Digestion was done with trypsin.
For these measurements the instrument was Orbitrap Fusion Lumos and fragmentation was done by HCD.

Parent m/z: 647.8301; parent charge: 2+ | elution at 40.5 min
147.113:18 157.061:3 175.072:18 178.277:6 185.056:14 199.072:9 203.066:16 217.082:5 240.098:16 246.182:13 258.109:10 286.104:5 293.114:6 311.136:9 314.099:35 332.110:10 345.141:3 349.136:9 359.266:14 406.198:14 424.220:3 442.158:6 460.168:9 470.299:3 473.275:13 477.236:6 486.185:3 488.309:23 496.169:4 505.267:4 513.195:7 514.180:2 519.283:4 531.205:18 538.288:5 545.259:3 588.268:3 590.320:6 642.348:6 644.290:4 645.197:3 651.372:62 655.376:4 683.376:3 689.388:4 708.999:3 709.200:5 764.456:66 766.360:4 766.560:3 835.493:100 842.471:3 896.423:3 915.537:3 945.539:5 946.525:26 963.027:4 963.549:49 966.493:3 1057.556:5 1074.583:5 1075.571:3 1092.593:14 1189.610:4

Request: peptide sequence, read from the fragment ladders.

The neutral mass of the precursor (m/z 647.8301, 2+) is 1293.646 Da.

The y ladder begins at 19.018 (water plus a proton) and is read from the C-terminus:
y1 147.113: +128.095 = K
y2 246.182: +99.069 = V
y3 359.266: +113.084 = L/I
y4 488.309: +129.043 = E
y5 651.372: +163.063 = Y
y6 764.456: +113.084 = L/I
y7 835.493: +71.037 = A
y8 963.549: +128.056 = Q
y9 1092.593: +129.044 = E
Final y -> MH+: 202.06 = a gap that may be A + M, or D + S (this step gives no order)

Series: b; read from: N-terminus; start: a proton (1.007):
b2 203.066: +202.059 = a gap that may be A + M, or D + S (this step gives no order)
b3 332.110: +129.044 = E
b4 460.168: +128.058 = Q
b5 531.205: +71.037 = A
b6 644.290: +113.085 = L/I

Together the steps give [202.059 Da]EQALYELVK, with each open stretch written as its mass. Each L may be isoleucine.

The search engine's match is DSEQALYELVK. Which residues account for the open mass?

202.059 = DS (calculated 202.059)
Calculated mass 1293.645 Da; observed 1293.646 Da.

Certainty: 99%
Matched peaks:
835.493,y7+
764.456,y6+
651.372,y5+
963.549,y8+
314.099,b3-H2O+
946.525,y8-NH3+
488.309,y4+
147.113,y1+
175.072,a2+
531.205,b5+
240.098,internal EQ-H2O
203.066,b2+
359.266,y3+
1092.593,y9+
406.198,internal LYE
185.056,b2-H2O+
473.275,y8-H2O++
246.182,y2+
258.109,internal EQ
332.110,b3+
460.168,b4+
199.072,internal SE-H2O
513.195,b5-H2O+
293.114,internal YE
590.320,y10++
442.158,b4-H2O+
477.236,internal ALYE
538.288,y9-NH3++
217.082,internal SE
1074.583,y9-H2O+
945.539,y8-H2O+
519.283,internal LYEL
505.267,internal YELV
644.290,b6+
345.141,internal SEQ
1075.571,y9-NH3+
470.299,y4-H2O+
514.180,b5-NH3+